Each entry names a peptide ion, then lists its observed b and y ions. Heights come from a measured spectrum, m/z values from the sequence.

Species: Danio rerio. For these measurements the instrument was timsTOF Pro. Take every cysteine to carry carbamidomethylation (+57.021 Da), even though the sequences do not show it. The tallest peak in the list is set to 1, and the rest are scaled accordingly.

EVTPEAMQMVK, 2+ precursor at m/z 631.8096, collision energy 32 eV
229.1183: 0.79 b2
246.1812: 0.23 y2
330.1660: 0.48 b3
377.2217: 0.41 y3
427.2187: 0.38 b4
505.2803: 0.44 y4
627.2985: 0.28 b6
636.3207: 0.47 y5
707.3579: 0.48 y6
836.4005: 0.21 y7
933.4532: 1.00 y8
1034.5010: 0.29 y9
1133.5693: 0.25 y10

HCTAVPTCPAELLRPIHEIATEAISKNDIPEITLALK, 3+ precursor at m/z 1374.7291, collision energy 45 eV
298.0968: 0.40 b2
331.2340: 0.44 y3
399.1445: 0.89 b3
545.3657: 0.44 y5
569.2501: 0.32 b5
884.5452: 0.30 y8
997.6292: 1.00 y9
1020.5830: 0.60 y19 2+
1098.5563: 0.30 b19 2+
1284.6385: 0.65 b23 2+
1354.7941: 0.94 y12
1448.7440: 0.71 b26 2+
1619.8210: 0.35 b29 2+

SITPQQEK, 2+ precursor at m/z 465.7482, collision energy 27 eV
201.1234: 0.14 b2
276.1554: 0.05 y2
302.1711: 0.13 b3
404.2140: 0.43 y3
527.2824: 0.04 b5
532.2726: 0.55 y4
629.3253: 1.00 y5
655.3409: 0.05 b6
730.3730: 0.61 y6
843.4570: 0.13 y7

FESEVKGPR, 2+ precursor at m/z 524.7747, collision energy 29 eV
272.1717: 0.08 y2
277.1183: 0.17 b2
329.1932: 0.27 y3
364.1503: 0.08 b3
457.2881: 0.72 y4
493.1929: 0.14 b4
556.3566: 0.32 y5
592.2613: 0.13 b5
685.3992: 0.29 y6
772.4312: 1.00 y7
777.3777: 0.07 b7
901.4738: 0.26 y8

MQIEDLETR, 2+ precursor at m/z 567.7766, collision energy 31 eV
260.1064: 0.77 b2
276.1666: 0.71 y2
373.1904: 0.17 b3
405.2092: 0.50 y3
502.2330: 0.38 b4
518.2933: 1.00 y4
617.2599: 0.30 b5
633.3203: 0.27 y5
762.3629: 0.26 y6
859.3866: 0.27 b7
875.4469: 0.68 y7
960.4343: 0.07 b8
1003.5055: 0.14 y8

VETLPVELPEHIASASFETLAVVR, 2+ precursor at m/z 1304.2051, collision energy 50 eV
229.1183: 0.28 b2
274.1874: 0.26 y2
330.1660: 0.30 b3
373.2558: 0.11 y3
444.2929: 1.00 y4
540.3028: 0.30 b5
557.3770: 0.23 y5
639.3712: 0.28 b6
658.4246: 0.10 y6
768.4138: 0.69 b7
787.4672: 0.10 y7
881.4979: 0.55 b8
934.5356: 0.52 y8
978.5506: 0.10 b9
1021.5677: 0.48 y9
1092.6047: 0.52 y10
1107.5933: 0.38 b10
1179.6368: 0.61 y11
1244.6521: 0.39 b11
1250.6740: 0.10 y12
1357.7362: 0.14 b12
1363.7579: 0.23 y13

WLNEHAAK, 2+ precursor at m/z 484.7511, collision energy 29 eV
289.1870: 0.80 y3
300.1707: 0.43 b2
414.2136: 0.35 b3
426.2459: 0.57 y4
543.2562: 0.35 b4
555.2885: 0.41 y5
669.3315: 0.71 y6
680.3151: 0.55 b5
751.3522: 1.00 b6
782.4155: 0.15 y7
822.3893: 0.51 b7

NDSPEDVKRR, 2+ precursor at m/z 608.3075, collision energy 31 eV
317.1092: 1.00 b3
331.2201: 0.77 y2
558.3834: 0.77 y4
658.2314: 0.45 b6
802.4530: 0.17 y6
1041.4960: 0.87 b9

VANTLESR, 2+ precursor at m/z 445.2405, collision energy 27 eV
262.1510: 0.53 y2
285.1557: 0.45 b3
386.2034: 0.38 b4
391.1936: 1.00 y3
499.2875: 0.11 b5
504.2776: 0.56 y4
605.3253: 0.51 y5
719.3682: 0.53 y6
790.4053: 0.52 y7

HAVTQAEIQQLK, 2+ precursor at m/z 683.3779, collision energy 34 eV
260.1969: 1.00 y2
308.1717: 0.22 b3
516.3140: 0.18 y4
608.3151: 0.73 b6
629.3981: 0.39 y5
737.3577: 0.51 b7
829.4778: 0.47 y7
850.4418: 0.55 b8
957.5364: 0.61 y8
1058.5841: 0.53 y9